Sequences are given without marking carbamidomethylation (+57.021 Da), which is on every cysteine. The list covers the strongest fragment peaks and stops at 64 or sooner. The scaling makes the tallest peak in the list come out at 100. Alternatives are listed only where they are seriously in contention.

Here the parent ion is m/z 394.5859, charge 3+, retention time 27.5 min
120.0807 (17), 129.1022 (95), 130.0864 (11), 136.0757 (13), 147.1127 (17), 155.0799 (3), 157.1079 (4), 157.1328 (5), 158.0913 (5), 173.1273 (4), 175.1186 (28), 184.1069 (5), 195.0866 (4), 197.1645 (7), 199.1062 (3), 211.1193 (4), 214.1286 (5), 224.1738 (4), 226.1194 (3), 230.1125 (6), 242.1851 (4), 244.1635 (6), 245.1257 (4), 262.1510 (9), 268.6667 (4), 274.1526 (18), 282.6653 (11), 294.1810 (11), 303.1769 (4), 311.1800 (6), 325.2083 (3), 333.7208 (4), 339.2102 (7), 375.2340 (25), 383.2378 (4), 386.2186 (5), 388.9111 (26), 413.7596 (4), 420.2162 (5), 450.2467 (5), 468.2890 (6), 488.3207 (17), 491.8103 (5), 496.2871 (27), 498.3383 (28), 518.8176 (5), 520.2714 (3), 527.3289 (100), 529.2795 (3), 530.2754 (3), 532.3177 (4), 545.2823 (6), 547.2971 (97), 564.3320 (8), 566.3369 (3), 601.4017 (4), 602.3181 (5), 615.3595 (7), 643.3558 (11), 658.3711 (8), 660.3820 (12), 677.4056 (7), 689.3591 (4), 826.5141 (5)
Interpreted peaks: 157.1079 y1-H2O, 158.0913 y1-NH3, 175.1186 y1, 245.1257 y2-NH3, 262.1510 y2, 282.6653 b5-NH3 2+, 339.2102 b3-NH3, 375.2340 y3, 388.9111 p-NH3 3+, 413.7596 y7 2+, 488.3207 y4, 491.8103 y8 2+, 518.8176 y9-NH3 2+, 527.3289 y9 2+, 601.4017 y5, 677.4056 b6-NH3, 826.5141 y7
Potential peptides: {"KARPQLILSR": 0.99}
Mods: none
Formula: C52H96N18O13
Explained intensity: 34%
Bond coverage: 8 of 9
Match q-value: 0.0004
Protein match: Polynucleotide 5'-hydroxyl-kinase NOL9 (NOL9, Q5SY16)
Species: Homo sapiens
Residues the ladder does not order: P4-Q5

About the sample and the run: Sampled organism(s): Homo sapiens. The digesting enzyme was trypsin. MS2 spectra: HCD, acquired on Orbitrap Fusion Lumos.